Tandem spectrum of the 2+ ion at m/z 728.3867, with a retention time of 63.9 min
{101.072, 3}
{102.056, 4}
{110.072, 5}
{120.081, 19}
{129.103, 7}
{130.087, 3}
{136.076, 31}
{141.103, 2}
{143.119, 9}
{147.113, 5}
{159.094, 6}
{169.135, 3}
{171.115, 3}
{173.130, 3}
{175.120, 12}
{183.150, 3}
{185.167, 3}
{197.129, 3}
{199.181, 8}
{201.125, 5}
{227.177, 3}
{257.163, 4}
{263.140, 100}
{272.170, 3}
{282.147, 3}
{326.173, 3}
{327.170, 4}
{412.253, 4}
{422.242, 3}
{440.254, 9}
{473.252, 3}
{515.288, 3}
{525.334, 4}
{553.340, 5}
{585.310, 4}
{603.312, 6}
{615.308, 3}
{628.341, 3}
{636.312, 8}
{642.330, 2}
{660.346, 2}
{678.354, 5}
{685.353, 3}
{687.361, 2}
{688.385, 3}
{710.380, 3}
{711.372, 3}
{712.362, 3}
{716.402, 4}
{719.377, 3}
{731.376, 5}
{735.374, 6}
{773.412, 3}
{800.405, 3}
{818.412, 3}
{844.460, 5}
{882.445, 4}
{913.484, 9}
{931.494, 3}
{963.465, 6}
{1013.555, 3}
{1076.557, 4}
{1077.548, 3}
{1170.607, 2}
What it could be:
* IPTAGIYGASYVPF, confident
PTMs: none; Chemical formula: C71H102N14O19; Mass error: +9.8 ppm; Explained intensity: 53%; Source protein: RNA-binding protein 47 (RBM47, A0AV96); Taxon: Homo sapiens
Annotation:
* 263.140 = y2
* 440.254 = b5
* 553.340 = b6
* 716.402 = b7
* 844.460 = b9
* 931.494 = b10
* 422.242 = b5-H2O
* 913.484 = b10-H2O
* 183.150 = a2
* 719.377 = p-H2O++
* 143.119 = internal GI-CO
* 169.135 = internal VP-CO
* 171.115 = internal GI
* 197.129 = internal VP
* 327.170 = internal PTAG
* 120.081 = imm(F)
* 136.076 = imm(Y)

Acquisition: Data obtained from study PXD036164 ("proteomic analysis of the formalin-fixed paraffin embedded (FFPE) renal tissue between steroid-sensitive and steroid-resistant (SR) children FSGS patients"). Taxon: Homo sapiens. Sample details: material: kidney biopsy, formalin-fixed paraffin-embedded; clinical group: focal segmental glomerulosclerosis (children). The proteins were cleaved with trypsin. Instrument: Q Exactive HF, HCD.